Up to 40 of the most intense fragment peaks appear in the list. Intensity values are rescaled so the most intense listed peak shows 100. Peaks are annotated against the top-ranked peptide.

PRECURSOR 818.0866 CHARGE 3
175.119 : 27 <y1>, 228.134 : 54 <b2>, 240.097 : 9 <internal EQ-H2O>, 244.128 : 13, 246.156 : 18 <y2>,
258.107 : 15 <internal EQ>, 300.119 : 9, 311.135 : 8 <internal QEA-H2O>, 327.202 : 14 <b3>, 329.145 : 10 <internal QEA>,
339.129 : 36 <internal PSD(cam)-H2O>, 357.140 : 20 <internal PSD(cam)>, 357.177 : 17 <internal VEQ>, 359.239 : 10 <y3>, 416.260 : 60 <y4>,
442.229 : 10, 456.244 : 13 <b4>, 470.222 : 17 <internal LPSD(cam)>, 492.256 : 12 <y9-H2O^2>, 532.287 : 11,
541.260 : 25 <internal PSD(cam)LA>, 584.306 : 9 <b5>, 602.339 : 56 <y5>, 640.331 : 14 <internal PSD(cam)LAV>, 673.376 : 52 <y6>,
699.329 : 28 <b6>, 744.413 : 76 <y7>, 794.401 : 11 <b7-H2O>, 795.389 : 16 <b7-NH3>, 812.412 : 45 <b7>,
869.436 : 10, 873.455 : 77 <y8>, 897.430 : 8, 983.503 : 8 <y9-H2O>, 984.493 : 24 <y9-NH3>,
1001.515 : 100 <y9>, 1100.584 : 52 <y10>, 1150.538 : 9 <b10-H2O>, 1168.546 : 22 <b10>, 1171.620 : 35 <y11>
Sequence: INVEQDLPSD(cam)LAVQEAAWGLAR
Certainty: 0.70
Neutral mass: 2451.238 Da

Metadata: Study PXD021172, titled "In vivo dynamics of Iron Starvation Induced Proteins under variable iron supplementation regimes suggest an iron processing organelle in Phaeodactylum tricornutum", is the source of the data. Source species: Phaeodactylum tricornutum. Cells grown in Mf medium, then 3 days iron-deficient ± 1 µM Ga(III)-DFCH; sonication with digitonin, acetone precipitation, trypsin digestion, ZipTip desalting; nanoLC C18 50 cm, 2 h gradient, Q Exactive Plus, HCD Top20 DDA. Experimental condition: material: cells. The digesting enzyme was trypsin. The instrument was Q Exactive Plus.